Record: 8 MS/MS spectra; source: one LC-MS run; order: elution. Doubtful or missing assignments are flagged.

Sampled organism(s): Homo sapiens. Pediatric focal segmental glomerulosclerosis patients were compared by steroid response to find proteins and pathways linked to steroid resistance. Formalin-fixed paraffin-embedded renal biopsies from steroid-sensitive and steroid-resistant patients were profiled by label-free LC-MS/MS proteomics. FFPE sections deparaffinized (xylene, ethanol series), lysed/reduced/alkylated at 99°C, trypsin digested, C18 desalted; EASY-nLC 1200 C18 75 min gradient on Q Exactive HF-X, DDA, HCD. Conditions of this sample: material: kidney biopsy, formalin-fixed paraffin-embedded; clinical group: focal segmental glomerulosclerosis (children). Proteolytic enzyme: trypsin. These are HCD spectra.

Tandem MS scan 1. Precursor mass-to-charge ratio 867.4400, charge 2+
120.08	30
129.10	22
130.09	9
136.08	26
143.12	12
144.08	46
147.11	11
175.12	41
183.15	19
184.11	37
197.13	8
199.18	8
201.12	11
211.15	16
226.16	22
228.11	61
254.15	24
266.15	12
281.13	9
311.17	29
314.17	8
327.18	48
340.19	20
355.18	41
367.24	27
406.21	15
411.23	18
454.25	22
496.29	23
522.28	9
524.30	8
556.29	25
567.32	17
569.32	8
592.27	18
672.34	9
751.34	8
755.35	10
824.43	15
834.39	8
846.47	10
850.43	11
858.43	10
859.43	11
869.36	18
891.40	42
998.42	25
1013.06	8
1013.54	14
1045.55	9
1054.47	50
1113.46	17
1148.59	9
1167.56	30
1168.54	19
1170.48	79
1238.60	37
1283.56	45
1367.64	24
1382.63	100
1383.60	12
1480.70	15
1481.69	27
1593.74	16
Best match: K[Formyl]PLEALYGYDYFAR (0.85); something else (0.15)
Modifications: formylation on K1; Error: +11.2 ppm; Bond coverage: 9 of 13; Order not fixed by the main ion series: K1-P2, Y9-D10, Y11-A13
Peak identities:
120.08	30	imm F
129.10	22	a1
130.09	9	?
136.08	26	imm Y
143.12	12	?
144.08	46	?
147.11	11	?
175.12	41	y1
183.15	19	?
184.11	37	?
197.13	8	?
199.18	8	?
201.12	11	?
211.15	16	?
226.16	22	a2
228.11	61	?
254.15	24	b2
266.15	12	?
281.13	9	?
311.17	29	?
314.17	8	LEA internal
327.18	48	?
340.19	20	PLE internal
355.18	41	?
367.24	27	b3
406.21	15	?
411.23	18	PLEA internal
454.25	22	?
496.29	23	b4
522.28	9	?
524.30	8	?
556.29	25	y4
567.32	17	b5
569.32	8	?
592.27	18	?
672.34	9	?
751.34	8	?
755.35	10	?
824.43	15	?
834.39	8	y6
846.47	10	?
850.43	11	?
858.43	10	parent-H2O(2+)
859.43	11	?
869.36	18	?
891.40	42	y7
998.42	25	?
1013.06	8	?
1013.54	14	?
1045.55	9	b9-H2O
1054.47	50	y8
1113.46	17	?
1148.59	9	?
1167.56	30	y9
1168.54	19	?
1170.48	79	?
1238.60	37	y10
1283.56	45	?
1367.64	24	y11
1382.63	100	?
1383.60	12	?
1480.70	15	y12
1481.69	27	?
1593.74	16	?

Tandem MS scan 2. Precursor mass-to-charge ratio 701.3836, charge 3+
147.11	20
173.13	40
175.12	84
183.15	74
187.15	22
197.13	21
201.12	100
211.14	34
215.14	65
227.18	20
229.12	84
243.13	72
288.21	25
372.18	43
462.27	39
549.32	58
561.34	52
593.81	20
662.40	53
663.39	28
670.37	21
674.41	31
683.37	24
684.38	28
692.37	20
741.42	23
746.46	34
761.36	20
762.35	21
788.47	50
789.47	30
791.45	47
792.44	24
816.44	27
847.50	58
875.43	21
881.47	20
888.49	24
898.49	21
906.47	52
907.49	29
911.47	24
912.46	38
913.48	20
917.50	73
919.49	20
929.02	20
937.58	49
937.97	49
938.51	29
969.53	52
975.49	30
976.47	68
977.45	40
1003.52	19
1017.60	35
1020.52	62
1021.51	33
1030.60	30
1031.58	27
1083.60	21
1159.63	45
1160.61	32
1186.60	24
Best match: no peptide assigned

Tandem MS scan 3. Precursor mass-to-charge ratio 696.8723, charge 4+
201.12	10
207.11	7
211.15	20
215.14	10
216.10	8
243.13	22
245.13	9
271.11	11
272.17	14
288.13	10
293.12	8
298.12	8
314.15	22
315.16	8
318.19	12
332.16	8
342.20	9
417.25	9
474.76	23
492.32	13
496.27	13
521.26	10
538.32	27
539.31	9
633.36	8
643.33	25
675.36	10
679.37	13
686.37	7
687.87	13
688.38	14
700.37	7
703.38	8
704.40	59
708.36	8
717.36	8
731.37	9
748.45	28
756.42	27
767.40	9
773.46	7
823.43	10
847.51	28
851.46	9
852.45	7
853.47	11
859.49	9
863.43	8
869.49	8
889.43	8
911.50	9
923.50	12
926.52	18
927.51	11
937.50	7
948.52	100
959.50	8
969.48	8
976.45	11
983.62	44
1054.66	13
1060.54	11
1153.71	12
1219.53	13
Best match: [Carbamidomethyl]-RPAGVPLVYEALSWQHGVFVGAAM[Oxidation]R (0.35); something else (0.65)
Peak identities:
201.12	10	?
207.11	7	?
211.15	20	?
215.14	10	?
216.10	8	?
243.13	22	?
245.13	9	?
271.11	11	?
272.17	14	?
288.13	10	?
293.12	8	?
298.12	8	?
314.15	22	?
315.16	8	?
318.19	12	b6(2+)
332.16	8	?
342.20	9	?
417.25	9	?
474.76	23	?
492.32	13	?
496.27	13	?
521.26	10	y5
538.32	27	b5
539.31	9	?
633.36	8	?
643.33	25	?
675.36	10	?
679.37	13	?
686.37	7	?
687.87	13	?
688.38	14	?
700.37	7	?
703.38	8	?
704.40	59	?
708.36	8	?
717.36	8	y19(3+)
731.37	9	y13(2+)
748.45	28	b7
756.42	27	?
767.40	9	y7
773.46	7	?
823.43	10	y15(2+)
847.51	28	b8
851.46	9	?
852.45	7	?
853.47	11	?
859.49	9	y9-CH4SO
863.43	8	?
869.49	8	?
889.43	8	?
911.50	9	?
923.50	12	y9
926.52	18	?
927.51	11	?
937.50	7	?
948.52	100	?
959.50	8	?
969.48	8	y17(2+)
976.45	11	?
983.62	44	?
1054.66	13	?
1060.54	11	y10
1153.71	12	?
1219.53	13	?

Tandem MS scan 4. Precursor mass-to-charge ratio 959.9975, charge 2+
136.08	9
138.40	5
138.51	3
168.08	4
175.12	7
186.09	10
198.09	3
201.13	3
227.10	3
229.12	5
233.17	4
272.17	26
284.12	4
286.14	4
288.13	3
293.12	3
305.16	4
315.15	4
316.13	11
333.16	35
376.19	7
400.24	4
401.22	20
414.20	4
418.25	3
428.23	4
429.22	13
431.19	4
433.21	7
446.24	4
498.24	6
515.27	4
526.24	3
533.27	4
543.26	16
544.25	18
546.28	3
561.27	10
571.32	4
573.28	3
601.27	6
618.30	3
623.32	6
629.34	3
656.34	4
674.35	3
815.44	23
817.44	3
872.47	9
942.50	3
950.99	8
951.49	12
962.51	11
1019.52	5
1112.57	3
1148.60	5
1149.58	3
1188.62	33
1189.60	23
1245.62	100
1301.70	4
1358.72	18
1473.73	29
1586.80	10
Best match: unidentified

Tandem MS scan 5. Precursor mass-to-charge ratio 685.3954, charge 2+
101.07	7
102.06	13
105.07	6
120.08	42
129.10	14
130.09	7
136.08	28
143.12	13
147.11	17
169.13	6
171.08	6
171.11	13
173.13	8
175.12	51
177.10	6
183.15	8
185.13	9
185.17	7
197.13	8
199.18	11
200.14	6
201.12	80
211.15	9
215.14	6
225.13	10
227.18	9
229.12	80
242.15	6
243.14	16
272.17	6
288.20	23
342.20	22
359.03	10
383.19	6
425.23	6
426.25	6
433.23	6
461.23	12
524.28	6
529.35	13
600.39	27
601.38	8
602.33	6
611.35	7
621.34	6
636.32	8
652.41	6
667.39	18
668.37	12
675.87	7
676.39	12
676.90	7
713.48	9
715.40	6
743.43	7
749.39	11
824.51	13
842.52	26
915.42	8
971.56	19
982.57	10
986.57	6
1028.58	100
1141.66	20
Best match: DLLGET[Formyl]LAQLIR (0.90)
Modifications: formylation on T6; Error: +10.9 ppm; Bond coverage: 8 of 11; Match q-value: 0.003; Order not fixed by the main ion series: D1-L2, T6-L7, Q9-L10
Peak identities:
101.07	7	imm Q
102.06	13	imm E
105.07	6	?
120.08	42	?
129.10	14	?
130.09	7	?
136.08	28	?
143.12	13	LG-CO internal
147.11	17	?
169.13	6	?
171.08	6	?
171.11	13	LG internal
173.13	8	?
175.12	51	y1
177.10	6	?
183.15	8	?
185.13	9	LA internal
185.17	7	?
197.13	8	?
199.18	11	LL-CO internal
200.14	6	?
201.12	80	a2
211.15	9	?
215.14	6	T[Formyl]L-CO internal
225.13	10	T[Formyl]L-H2O internal
227.18	9	LL internal
229.12	80	b2
242.15	6	?
243.14	16	T[Formyl]L internal
272.17	6	?
288.20	23	y2
342.20	22	b3
359.03	10	?
383.19	6	?
425.23	6	?
426.25	6	?
433.23	6	?
461.23	12	?
524.28	6	?
529.35	13	y4
600.39	27	y5
601.38	8	?
602.33	6	?
611.35	7	?
621.34	6	?
636.32	8	?
652.41	6	?
667.39	18	?
668.37	12	?
675.87	7	?
676.39	12	parent-H2O(2+)
676.90	7	?
713.48	9	?
715.40	6	?
743.43	7	?
749.39	11	?
824.51	13	y7-H2O
842.52	26	y7
915.42	8	?
971.56	19	y8
982.57	10	?
986.57	6	?
1028.58	100	y9
1141.66	20	y10

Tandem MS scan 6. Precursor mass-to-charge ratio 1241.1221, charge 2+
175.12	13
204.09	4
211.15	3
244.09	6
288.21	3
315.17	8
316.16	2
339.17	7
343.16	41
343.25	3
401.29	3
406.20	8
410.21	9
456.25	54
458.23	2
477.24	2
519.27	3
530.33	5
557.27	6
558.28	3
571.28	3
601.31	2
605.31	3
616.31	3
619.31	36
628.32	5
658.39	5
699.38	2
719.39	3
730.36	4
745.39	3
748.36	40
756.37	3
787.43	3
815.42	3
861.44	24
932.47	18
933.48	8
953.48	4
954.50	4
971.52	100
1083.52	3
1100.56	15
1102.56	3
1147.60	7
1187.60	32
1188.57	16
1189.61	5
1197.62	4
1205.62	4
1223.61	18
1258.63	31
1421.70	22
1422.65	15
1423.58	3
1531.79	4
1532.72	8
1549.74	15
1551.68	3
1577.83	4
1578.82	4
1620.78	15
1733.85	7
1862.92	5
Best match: [Formyl]-TNVLYELAQYASEPSEQELLR (0.90)
Modifications: formylation on the N-terminus; Error: +9.1 ppm; Bond coverage: 18 of 20; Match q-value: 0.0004; Order not fixed by the main ion series: T1-N2, P14-S15
Peak identities:
175.12	13	y1
204.09	4	?
211.15	3	?
244.09	6	b2
288.21	3	y2
315.17	8	a3
316.16	2	?
339.17	7	?
343.16	41	b3
343.25	3	?
401.29	3	y3
406.20	8	LYE internal
410.21	9	?
456.25	54	b4
458.23	2	?
477.24	2	?
519.27	3	?
530.33	5	y4
557.27	6	?
558.28	3	?
571.28	3	?
601.31	2	b5-H2O
605.31	3	?
616.31	3	?
619.31	36	b5
628.32	5	?
658.39	5	y5
699.38	2	?
719.39	3	?
730.36	4	?
745.39	3	?
748.36	40	b6
756.37	3	?
787.43	3	y6
815.42	3	?
861.44	24	b7
932.47	18	b8
933.48	8	?
953.48	4	?
954.50	4	y8-NH3
971.52	100	y8
1083.52	3	y9-NH3
1100.56	15	y9
1102.56	3	?
1147.60	7	?
1187.60	32	y10
1188.57	16	?
1189.61	5	?
1197.62	4	?
1205.62	4	?
1223.61	18	b10
1258.63	31	y11
1421.70	22	y12
1422.65	15	?
1423.58	3	?
1531.79	4	?
1532.72	8	y13-NH3
1549.74	15	y13
1551.68	3	?
1577.83	4	?
1578.82	4	?
1620.78	15	y14
1733.85	7	y15
1862.92	5	y16

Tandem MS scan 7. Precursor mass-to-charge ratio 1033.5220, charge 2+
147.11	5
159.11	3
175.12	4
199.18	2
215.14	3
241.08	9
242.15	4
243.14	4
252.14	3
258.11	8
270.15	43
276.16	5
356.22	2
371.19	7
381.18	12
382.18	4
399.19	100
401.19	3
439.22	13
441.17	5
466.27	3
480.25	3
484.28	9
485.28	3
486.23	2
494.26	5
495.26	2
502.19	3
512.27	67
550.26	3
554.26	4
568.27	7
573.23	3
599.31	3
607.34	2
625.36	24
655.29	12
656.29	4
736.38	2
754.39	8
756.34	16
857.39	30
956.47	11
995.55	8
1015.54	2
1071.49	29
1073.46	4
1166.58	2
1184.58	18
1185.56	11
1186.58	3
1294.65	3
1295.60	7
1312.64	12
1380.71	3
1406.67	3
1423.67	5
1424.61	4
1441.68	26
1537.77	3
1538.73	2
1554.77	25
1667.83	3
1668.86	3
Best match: [Formyl]-IQEIIEQLDVTTSEYEK (0.80); something else (0.20)
Peak identities:
147.11	5	y1
159.11	3	?
175.12	4	?
199.18	2	?
215.14	3	EI-CO internal
241.08	9	?
242.15	4	a2
243.14	4	EI internal
252.14	3	b2-H2O
258.11	8	QE internal
270.15	43	b2
276.16	5	y2
356.22	2	EII internal
371.19	7	a3
381.18	12	b3-H2O
382.18	4	?
399.19	100	b3
401.19	3	?
439.22	13	y3
441.17	5	?
466.27	3	?
480.25	3	?
484.28	9	a4
485.28	3	?
486.23	2	?
494.26	5	b4-H2O
495.26	2	?
502.19	3	?
512.27	67	b4
550.26	3	?
554.26	4	?
568.27	7	y4
573.23	3	?
599.31	3	?
607.34	2	b5-H2O
625.36	24	b5
655.29	12	y5
656.29	4	?
736.38	2	?
754.39	8	b6
756.34	16	y6
857.39	30	y7
956.47	11	y8
995.55	8	b8
1015.54	2	?
1071.49	29	y9
1073.46	4	?
1166.58	2	y10-H2O
1184.58	18	y10
1185.56	11	?
1186.58	3	?
1294.65	3	?
1295.60	7	y11-NH3
1312.64	12	y11
1380.71	3	?
1406.67	3	?
1423.67	5	y12-H2O
1424.61	4	?
1441.68	26	y12
1537.77	3	?
1538.73	2	?
1554.77	25	y13
1667.83	3	y14
1668.86	3	?

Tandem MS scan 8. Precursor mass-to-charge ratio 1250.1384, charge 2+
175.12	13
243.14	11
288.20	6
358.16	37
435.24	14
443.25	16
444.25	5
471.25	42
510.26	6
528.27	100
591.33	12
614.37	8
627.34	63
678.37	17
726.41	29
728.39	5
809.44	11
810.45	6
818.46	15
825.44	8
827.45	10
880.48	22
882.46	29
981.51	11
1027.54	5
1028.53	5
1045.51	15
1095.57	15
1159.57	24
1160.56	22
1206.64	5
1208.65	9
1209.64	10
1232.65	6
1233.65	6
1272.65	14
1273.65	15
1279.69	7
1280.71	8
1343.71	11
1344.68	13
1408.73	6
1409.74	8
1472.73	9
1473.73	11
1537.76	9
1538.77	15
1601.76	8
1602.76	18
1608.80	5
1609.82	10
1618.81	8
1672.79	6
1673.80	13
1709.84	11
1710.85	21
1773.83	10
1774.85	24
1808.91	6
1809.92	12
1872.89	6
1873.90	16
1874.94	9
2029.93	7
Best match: [Formyl]-TIDIGVVTAEEALNYGFSGVM[Oxidation]LR (0.90)
Modifications: formylation on the N-terminus and oxidation on M21; Error: +10.4 ppm; Bond coverage: 19 of 22; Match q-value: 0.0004; Order not fixed by the main ion series: T1-I2, E11-A12, G19-V20
Peak identities:
175.12	13	y1
243.14	11	b2
288.20	6	y2
358.16	37	b3
435.24	14	y3
443.25	16	a4
444.25	5	?
471.25	42	b4
510.26	6	b5-H2O
528.27	100	b5
591.33	12	y5
614.37	8	y6-CH4SO
627.34	63	b6
678.37	17	y6
726.41	29	b7
728.39	5	?
809.44	11	b8-H2O
810.45	6	?
818.46	15	y8-CH4SO
825.44	8	y7
827.45	10	b8
880.48	22	b9-H2O
882.46	29	y8
981.51	11	?
1027.54	5	b10
1028.53	5	?
1045.51	15	y9
1095.57	15	y10-CH4SO
1159.57	24	y10
1160.56	22	?
1206.64	5	?
1208.65	9	y11-CH4SO
1209.64	10	?
1232.65	6	?
1233.65	6	?
1272.65	14	y11
1273.65	15	y11+i
1279.69	7	y12-CH4SO
1280.71	8	?
1343.71	11	?
1344.68	13	?
1408.73	6	y13-CH4SO
1409.74	8	y13-CH4SO+i
1472.73	9	y13
1473.73	11	y13+i
1537.76	9	y14-CH4SO
1538.77	15	y14-CH4SO+i
1601.76	8	y14
1602.76	18	?
1608.80	5	y15-CH4SO
1609.82	10	y15-CH4SO+i
1618.81	8	?
1672.79	6	y15
1673.80	13	?
1709.84	11	?
1710.85	21	?
1773.83	10	y16
1774.85	24	?
1808.91	6	?
1809.92	12	?
1872.89	6	y17
1873.90	16	?
1874.94	9	?
2029.93	7	?